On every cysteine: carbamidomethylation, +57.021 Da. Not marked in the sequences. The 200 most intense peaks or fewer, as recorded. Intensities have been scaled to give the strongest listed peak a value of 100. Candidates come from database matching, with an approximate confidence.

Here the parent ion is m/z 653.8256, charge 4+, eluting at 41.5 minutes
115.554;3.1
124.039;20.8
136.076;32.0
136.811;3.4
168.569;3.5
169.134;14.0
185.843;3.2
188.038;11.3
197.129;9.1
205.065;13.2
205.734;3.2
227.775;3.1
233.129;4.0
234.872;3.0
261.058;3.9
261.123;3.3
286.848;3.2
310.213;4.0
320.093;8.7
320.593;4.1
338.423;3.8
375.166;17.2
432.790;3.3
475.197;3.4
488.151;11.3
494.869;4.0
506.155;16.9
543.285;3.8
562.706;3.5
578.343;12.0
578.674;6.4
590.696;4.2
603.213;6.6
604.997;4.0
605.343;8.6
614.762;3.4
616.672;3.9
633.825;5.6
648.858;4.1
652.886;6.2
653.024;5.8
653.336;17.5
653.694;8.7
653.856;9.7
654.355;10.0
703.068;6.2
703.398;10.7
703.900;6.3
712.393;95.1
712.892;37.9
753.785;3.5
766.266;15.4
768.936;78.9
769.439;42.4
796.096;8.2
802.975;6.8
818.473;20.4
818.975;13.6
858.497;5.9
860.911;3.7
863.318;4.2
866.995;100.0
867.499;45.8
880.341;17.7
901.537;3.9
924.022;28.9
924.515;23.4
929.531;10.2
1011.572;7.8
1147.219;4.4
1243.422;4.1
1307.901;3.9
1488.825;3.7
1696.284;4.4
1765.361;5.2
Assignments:
y12++ 712.393
y13++ 768.936
y14++ 818.473
y15++ 866.995
y15+++ 578.343
y16++ 924.022
y18+++ 703.068
b2 205.065
b3 320.093
b5 506.155
b6 603.213
b7 766.266
y12-H2O++ 703.398
y15-NH3++ 858.497
b5-H2O 488.151
internal PV-CO 169.134
internal PV 197.129
internal PY-CO 233.129
internal PY 261.123
internal PVL 310.213
internal PYN 375.166
imm(Y) 136.076
y15+++ isotope 578.674
y12-H2O++ isotope 703.900
y12++ isotope 712.892
y13++ isotope 769.439
y14++ isotope 818.975
y15++ isotope 867.499
y16++ isotope 924.515
Matches:
#1 GM[+15.9949]DADPYNPVLPTNRASAYFRLK: 0.90
PTMs: oxidation on M2; Mass error: -4.6 ppm; Backbone bonds with an ion: 9 of 22; Taxon: Homo sapiens; Measured neutral mass: 2611.273 Da; Order not shown by the fragments: G1-M2, A4-D5, P12-K23

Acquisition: Taxon: Homo sapiens. The enzyme used for digestion was trypsin. The peptide ions were fragmented by HCD.